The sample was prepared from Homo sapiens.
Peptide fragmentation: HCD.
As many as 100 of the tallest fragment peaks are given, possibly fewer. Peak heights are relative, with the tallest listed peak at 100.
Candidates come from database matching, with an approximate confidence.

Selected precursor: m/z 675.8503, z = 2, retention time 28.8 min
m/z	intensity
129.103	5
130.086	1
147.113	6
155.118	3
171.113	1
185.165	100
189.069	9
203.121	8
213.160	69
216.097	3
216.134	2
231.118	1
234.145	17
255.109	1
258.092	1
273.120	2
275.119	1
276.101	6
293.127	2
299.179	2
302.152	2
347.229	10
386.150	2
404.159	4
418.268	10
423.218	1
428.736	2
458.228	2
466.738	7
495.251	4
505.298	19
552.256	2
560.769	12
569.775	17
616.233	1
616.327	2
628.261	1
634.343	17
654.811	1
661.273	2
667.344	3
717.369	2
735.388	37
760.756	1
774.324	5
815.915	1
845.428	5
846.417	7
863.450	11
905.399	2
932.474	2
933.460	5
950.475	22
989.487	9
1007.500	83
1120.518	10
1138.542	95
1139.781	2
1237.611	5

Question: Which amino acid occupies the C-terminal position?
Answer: That is lysine (K).

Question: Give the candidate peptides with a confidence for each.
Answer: LVMGSQTESALSK
Probability correct: 99%
Could also be: none in contention

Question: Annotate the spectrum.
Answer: 147.113 (y1) | 234.145 (y2) | 347.229 (y3) | 418.268 (y4) | 505.298 (y5) | 634.343 (y6) | 735.388 (y7) | 863.450 (y8) | 950.475 (y9) | 1007.500 (y10) | 1138.542 (y11) | 569.775 (y11^2) | 1237.611 (y12) | 213.160 (b2) | 129.103 (y1-H2O) | 130.086 (y1-NH3) | 216.134 (y2-H2O) | 616.327 (y6-H2O) | 423.218 (y8-H2O^2) | 932.474 (y9-H2O) | 933.460 (y9-NH3) | 466.738 (y9-H2O^2) | 989.487 (y10-H2O) | 495.251 (y10-H2O^2) | 560.769 (y11-H2O^2) | 185.165 (a2) | 667.344 (prec-NH3^2) | 189.069 (internal-MG) | 203.121 (internal-VM-CO) | 216.097 (internal-SQ) | 231.118 (internal-VM) | 255.109 (internal-GSQ-H2O) | 258.092 (internal-MGS-H2O) | 273.120 (internal-GSQ) | 276.101 (internal-MGS) | 404.159 (internal-MGSQ)

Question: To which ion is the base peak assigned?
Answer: That's a2 at m/z 185.165, in other words the first 2 residues (LV), charge 1+, minus CO.

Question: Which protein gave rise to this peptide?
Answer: Ligand-dependent corepressor (LCOR, Q96JN0), residues 278 to 290.

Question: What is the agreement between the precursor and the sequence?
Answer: Against the calculated m/z of 675.8503, the error is 0.0 ppm.